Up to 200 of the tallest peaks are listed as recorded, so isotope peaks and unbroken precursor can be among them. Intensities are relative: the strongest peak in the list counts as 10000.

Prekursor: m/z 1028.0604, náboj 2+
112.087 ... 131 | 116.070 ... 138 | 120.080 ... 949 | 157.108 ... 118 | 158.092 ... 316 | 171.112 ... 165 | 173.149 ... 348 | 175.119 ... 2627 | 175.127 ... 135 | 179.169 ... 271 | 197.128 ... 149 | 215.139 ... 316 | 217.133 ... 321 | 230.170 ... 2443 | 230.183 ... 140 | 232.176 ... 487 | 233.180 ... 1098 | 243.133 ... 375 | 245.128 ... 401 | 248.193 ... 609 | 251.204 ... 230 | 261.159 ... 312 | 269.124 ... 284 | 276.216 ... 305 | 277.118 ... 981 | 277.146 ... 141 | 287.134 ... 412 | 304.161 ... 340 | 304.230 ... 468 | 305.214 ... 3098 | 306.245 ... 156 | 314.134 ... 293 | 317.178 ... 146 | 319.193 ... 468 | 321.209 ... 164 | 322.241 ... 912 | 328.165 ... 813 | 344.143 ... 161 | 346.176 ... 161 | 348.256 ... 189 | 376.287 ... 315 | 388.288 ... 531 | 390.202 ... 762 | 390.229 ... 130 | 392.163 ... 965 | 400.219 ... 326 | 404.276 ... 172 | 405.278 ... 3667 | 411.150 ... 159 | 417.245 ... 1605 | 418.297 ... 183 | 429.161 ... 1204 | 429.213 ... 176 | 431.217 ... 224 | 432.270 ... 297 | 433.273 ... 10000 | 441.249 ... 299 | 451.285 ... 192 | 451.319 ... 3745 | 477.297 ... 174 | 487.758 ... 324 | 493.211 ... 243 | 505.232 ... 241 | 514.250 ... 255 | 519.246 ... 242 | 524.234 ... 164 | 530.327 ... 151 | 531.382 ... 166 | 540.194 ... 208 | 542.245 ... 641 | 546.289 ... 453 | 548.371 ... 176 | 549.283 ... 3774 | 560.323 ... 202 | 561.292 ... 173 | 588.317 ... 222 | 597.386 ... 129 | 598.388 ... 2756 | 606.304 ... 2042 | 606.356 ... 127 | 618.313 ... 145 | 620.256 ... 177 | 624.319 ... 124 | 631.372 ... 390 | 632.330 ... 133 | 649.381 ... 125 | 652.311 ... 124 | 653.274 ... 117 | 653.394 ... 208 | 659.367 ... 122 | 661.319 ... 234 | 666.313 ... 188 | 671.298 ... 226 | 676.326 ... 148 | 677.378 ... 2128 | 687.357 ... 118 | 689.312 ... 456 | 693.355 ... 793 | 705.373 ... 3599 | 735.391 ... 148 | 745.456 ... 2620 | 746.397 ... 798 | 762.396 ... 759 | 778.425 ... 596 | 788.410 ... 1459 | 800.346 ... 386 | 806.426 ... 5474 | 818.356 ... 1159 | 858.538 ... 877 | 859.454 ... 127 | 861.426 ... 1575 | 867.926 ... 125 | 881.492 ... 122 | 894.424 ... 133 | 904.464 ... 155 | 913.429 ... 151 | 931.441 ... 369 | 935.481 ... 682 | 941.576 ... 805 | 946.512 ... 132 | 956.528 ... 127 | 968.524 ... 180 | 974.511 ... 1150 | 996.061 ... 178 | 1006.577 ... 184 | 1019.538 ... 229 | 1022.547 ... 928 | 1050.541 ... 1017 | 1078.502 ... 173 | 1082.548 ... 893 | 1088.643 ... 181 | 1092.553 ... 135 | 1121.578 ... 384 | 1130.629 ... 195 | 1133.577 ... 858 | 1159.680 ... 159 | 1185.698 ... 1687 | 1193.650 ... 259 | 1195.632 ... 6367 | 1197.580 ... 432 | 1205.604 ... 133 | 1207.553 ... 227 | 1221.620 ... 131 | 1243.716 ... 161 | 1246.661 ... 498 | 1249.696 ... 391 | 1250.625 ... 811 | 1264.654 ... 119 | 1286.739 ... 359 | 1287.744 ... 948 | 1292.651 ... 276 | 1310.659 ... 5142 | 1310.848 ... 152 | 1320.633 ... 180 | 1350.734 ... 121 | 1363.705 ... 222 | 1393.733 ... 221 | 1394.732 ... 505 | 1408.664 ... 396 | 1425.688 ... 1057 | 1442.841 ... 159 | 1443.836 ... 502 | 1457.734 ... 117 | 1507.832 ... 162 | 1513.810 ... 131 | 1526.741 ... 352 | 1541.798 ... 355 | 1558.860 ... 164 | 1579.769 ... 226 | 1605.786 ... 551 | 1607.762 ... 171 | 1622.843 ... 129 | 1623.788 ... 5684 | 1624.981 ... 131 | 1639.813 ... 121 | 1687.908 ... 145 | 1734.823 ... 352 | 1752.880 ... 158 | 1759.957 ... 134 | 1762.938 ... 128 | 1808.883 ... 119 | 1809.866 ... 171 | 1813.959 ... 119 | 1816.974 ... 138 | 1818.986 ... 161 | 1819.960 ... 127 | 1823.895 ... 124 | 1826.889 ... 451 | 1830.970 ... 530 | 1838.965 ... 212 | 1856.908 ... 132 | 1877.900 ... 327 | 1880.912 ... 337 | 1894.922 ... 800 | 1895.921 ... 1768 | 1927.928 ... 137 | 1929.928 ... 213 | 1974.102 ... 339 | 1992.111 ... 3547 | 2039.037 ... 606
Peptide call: [TMTpro]-EDGVTPFM[Oxidation]IFFK[TMTpro]
Reliability: near certain, 99%
Calculated mass: 2054.1044 Da | Precursor error: +0.9 ppm | Intensity explained: 36% | Backbone bonds with an ion: 9 of 11 | From protein: Translationally-controlled tumor protein (Tpt1, P63028) | Order taken from the database: E1-D2, P6-F7
Fragment annotation:
y1	451.32
y2	598.39
y3	745.46
y4	858.54
y7	1249.70
y8	1350.73
b2	549.28
b3	606.30
b4	705.37
b5	806.43
b7	1050.54
b8	1197.58
b9	1310.66
b10	1457.73
y5-CH4SO	941.58
y6-CH4SO	1088.64
y7-CH4SO	1185.70
y8-CH4SO	1286.74
y10-CH4SO	1442.84
b4-H2O	687.36
b5-H2O	788.41
b8-CH4SO	1133.58
b9-CH4SO	1246.66
b9-H2O	1292.65
b10-CH4SO	1393.73
a4	677.38
a5	778.43
a7	1022.55
parent-CH4SO++	996.06
parent-NH3++	1019.54
int. TPF-H2O	328.17
int. TPF	346.18
int. PFM[Oxidation]	392.16
int. TPFM[Oxidation]	493.21
int. PFM[Oxidation]IF	652.31
F immonium	120.08
tag ion	305.21

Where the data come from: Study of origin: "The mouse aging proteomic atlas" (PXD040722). Derived from Mus musculus. Experimental condition: strain: C57BL/6J; genotype: wild type; mixed in run: ages 6, 15, 24 and 30 months. Digest: trypsin. Spectrometer: Orbitrap Fusion Lumos.